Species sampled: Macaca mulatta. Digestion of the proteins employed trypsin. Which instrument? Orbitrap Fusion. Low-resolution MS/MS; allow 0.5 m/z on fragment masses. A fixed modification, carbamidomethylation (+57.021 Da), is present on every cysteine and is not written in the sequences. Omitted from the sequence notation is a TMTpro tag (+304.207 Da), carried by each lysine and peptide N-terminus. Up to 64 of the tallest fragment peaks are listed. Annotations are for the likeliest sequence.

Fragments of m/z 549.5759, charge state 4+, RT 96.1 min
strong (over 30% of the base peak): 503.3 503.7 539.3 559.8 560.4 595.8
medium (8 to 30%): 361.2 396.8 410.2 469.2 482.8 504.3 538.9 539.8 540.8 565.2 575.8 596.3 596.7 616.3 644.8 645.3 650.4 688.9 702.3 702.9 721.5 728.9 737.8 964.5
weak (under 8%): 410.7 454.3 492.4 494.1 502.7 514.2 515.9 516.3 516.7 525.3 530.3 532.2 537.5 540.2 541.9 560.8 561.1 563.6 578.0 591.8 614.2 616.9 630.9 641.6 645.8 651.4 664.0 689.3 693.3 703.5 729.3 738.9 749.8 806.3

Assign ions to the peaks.
m/z 559.8: y6 2+
m/z 616.3: y7 2+
m/z 644.8: y8 2+
m/z 702.3: y9 2+
m/z 565.2: y12 3+
m/z 503.3: b2
m/z 650.4: b3
m/z 721.5: b4
m/z 964.5: b7
m/z 482.8: b7 2+
m/z 539.3: b8 2+
m/z 595.8: b9 2+
m/z 688.9: b10 2+
m/z 737.8: y10 2+ or b11 2+
m/z 651.4: b3 13C

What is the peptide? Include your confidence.
* VVFAADGILWPDKR (99%)

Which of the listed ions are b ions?
b2, b3, b4, b7, b8, b9 and b10.